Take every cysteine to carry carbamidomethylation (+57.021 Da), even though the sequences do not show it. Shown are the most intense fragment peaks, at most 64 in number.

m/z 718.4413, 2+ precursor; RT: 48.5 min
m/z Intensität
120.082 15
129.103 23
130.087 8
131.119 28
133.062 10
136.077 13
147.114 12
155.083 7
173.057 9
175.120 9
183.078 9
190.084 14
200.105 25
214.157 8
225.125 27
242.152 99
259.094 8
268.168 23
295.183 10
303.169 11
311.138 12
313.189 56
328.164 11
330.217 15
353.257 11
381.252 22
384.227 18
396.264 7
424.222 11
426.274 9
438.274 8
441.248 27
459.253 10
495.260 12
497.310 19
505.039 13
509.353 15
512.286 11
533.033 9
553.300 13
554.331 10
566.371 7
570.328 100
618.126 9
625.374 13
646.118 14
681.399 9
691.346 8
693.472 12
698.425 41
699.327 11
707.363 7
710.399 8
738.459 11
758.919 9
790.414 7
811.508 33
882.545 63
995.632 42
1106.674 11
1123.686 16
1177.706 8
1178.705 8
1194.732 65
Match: IQAQLALKPGLIGN
ID confidence: very high
Formula: C65H114N18O18
Theoretical neutral mass: 1434.8558 Da
Mass error: +8.5 ppm
Bonds covered: 10 of 13
From protein: U4/U6 small nuclear ribonucleoprotein Prp3 (PRPF3, O43395)
Protein positions: 213-226
Precursor neutral mass: 1434.868 Da
Assigned peaks:
* 133.062 = y1
* 155.083 = internal-PG
* 173.057 = y2-NH3
* 190.084 = y2
* 200.105 = internal-QA
* 214.157 = a2
* 225.125 = b2-NH3
* 242.152 = b2
* 268.168 = internal-PGL
* 303.169 = y3
* 313.189 = b3
* 328.164 = internal-QAQ
* 381.252 = internal-PGLI
* 384.227 = internal-AQLA
* 396.264 = internal-LKPG
* 424.222 = b4-NH3
* 426.274 = internal-QLAL
* 438.274 = internal-PGLIG
* 441.248 = b4
* 553.300 = y6-NH3
* 554.331 = b5
* 570.328 = y6
* 625.374 = b6
* 681.399 = y7-NH3
* 698.425 = y7
* 738.459 = b7
* 811.508 = y8
* 882.545 = y9
* 995.632 = y10
* 1106.674 = y11-NH3
* 1123.686 = y11
* 1177.706 = y12-NH3
* 1178.705 = y12-NH3 isotope
* 1194.732 = y12

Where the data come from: Derived from Homo sapiens. The technique used to fragment the peptides was HCD.